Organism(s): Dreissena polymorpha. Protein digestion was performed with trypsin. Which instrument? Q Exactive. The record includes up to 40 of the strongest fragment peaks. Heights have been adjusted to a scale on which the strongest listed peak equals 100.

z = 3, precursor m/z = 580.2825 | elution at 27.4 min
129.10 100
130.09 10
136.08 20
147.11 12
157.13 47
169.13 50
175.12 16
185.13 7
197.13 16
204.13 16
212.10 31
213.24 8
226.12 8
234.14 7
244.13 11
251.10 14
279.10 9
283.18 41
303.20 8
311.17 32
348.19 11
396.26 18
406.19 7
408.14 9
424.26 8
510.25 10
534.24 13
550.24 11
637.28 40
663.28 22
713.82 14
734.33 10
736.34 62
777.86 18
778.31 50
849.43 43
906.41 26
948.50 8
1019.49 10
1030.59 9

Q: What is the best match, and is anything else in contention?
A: {"AIKDYELKDEQC[Carbamidomethyl]AR": 0.90}

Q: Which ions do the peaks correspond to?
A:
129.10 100 ?
130.09 10 ?
136.08 20 immonium Y
147.11 12 ?
157.13 47 a2
169.13 50 ?
175.12 16 y1
185.13 7 b2
197.13 16 ?
204.13 16 ?
212.10 31 ?
213.24 8 ?
226.12 8 ?
234.14 7 ?
244.13 11 ?
251.10 14 ?
279.10 9 ?
283.18 41 ?
303.20 8 ?
311.17 32 ?
348.19 11 ?
396.26 18 ?
406.19 7 y3
408.14 9 int(DYE)
424.26 8 ?
510.25 10 y8^2
534.24 13 y4
550.24 11 ?
637.28 40 ?
663.28 22 y5
713.82 14 y11^2
734.33 10 ?
736.34 62 ?
777.86 18 y12^2
778.31 50 y6
849.43 43 ?
906.41 26 y7
948.50 8 ?
1019.49 10 y8
1030.59 9 ?

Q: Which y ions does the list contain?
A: y1, y3, y4, y5, y6, y7, y8, y11 and y12.